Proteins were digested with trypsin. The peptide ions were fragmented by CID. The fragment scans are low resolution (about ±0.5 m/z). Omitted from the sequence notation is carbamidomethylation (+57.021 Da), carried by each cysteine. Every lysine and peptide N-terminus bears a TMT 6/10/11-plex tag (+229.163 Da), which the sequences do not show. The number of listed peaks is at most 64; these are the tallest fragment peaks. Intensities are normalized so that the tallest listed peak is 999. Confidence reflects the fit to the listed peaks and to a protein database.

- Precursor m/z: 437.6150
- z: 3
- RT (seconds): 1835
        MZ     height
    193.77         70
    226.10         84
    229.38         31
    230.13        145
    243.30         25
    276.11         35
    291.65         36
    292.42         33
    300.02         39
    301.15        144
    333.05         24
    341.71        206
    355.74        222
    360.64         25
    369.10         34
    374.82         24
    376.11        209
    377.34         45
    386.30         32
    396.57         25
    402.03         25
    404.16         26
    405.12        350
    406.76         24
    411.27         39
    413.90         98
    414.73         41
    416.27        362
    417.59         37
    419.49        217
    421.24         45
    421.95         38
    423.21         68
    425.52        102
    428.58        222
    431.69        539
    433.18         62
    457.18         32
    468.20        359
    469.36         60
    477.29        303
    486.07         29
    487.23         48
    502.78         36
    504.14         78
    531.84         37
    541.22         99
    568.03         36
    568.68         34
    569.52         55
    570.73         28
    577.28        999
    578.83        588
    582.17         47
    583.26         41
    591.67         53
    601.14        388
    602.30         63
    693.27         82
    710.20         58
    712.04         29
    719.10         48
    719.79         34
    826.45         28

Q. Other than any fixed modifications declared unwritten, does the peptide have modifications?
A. No, nothing to report.

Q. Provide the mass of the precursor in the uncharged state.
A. First m/z − 1.00728, then × 3: 1309.823 Da.

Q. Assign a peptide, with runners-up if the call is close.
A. RVPQPQK (prob. 99%)

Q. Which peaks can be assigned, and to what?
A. p-18^3+ (431.69), y3 (601.14), b6^2+ (468.20), b4^2+ (355.74), y1 (376.11), y3^2+ (301.15), y5^2+ (413.90), b4-17 (693.27), y2 (504.14), y3 isotope (602.30), b4 (710.20), b3 (582.17), a2 (457.18), y5 (826.45)

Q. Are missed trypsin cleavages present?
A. 1, namely after R1.